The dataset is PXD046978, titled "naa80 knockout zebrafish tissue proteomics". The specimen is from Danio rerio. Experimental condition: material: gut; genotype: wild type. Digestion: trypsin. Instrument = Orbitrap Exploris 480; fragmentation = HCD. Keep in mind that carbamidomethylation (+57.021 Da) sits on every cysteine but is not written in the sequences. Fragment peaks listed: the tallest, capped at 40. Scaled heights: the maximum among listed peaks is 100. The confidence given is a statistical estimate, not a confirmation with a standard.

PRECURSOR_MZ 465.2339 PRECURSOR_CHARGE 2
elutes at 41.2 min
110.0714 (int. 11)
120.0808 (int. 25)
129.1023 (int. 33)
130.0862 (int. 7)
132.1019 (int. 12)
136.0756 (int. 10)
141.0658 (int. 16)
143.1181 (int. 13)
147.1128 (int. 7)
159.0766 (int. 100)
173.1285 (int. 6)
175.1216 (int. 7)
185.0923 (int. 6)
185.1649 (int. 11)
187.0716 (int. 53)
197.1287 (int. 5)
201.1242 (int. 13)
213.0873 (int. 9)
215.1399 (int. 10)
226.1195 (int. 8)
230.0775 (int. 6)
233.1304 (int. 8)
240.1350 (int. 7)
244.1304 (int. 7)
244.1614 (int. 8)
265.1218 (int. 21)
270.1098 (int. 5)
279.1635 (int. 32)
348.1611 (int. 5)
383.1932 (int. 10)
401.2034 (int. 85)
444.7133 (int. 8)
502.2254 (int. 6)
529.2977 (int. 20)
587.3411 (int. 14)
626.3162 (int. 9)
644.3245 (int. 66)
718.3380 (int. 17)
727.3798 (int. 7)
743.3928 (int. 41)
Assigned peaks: y1 +L (132.1019), y4 +PDG (401.2034), y5 +K (529.2977), y6 +D (644.3245), y7 +V (743.3928), b2 +DA (187.0716), b6 (626.3162), y4-H2O (383.1932), a2 (159.0766), int(PD-CO) (185.0923), int(PD) (213.0873), int(DK) (244.1304), int(PDG) (270.1098)
Rank 1: DAVDKPDGL (99%)
Modifications: none
Chemical formula: C39H64N10O16
Precursor error: +3.3 ppm
Protein: Carbonic anhydrase (ca2, A0A8M1PBD2)
Neutral mass: 928.453 Da
Specificity: one end was not made by the enzyme
Order taken from the database: D1-A2, D7-G8